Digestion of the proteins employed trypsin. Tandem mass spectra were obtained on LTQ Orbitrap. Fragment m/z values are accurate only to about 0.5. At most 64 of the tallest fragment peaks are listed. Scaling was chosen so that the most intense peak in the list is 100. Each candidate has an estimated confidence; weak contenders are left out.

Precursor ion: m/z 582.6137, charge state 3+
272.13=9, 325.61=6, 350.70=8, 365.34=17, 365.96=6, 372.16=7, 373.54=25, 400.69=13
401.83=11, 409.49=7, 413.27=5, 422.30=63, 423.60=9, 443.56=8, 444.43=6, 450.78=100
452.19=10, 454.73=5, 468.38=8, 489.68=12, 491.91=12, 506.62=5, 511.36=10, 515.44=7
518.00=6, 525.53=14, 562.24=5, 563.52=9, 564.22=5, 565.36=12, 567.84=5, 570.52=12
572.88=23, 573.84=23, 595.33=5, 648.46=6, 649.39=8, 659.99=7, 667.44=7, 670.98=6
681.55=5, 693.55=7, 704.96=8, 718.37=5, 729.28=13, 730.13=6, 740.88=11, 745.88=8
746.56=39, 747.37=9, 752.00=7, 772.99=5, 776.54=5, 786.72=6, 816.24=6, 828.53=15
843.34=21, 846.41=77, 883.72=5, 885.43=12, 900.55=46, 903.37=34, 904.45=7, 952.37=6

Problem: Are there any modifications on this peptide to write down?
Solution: Yes. What should be reported: oxidation on M5 and phosphorylation on S14.

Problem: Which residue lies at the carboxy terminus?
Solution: Arginine (R).

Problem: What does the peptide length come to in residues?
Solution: Length: 16 residues.

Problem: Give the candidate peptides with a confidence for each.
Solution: SPSLM(+15.99)QSVGPPPLS(+79.97)PR [99%]

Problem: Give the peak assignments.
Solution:
mz,ion
649.39,y5
746.56,y6
843.34,y7
422.30,y7 2+
900.55,y8
450.78,y8 2+
681.55,y12 2+
846.41,b8
423.60,b8 2+
903.37,b9
452.19,b9 2+
648.46,y6-H3PO4
885.43,b9-H2O
272.13,y2 or b3
904.45,b9 isotope

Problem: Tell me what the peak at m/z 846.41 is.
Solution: At m/z 846.41: b8, corresponding to the first 8 residues (SPSLMQSV), charge 1+.

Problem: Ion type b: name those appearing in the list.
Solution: b8 and b9.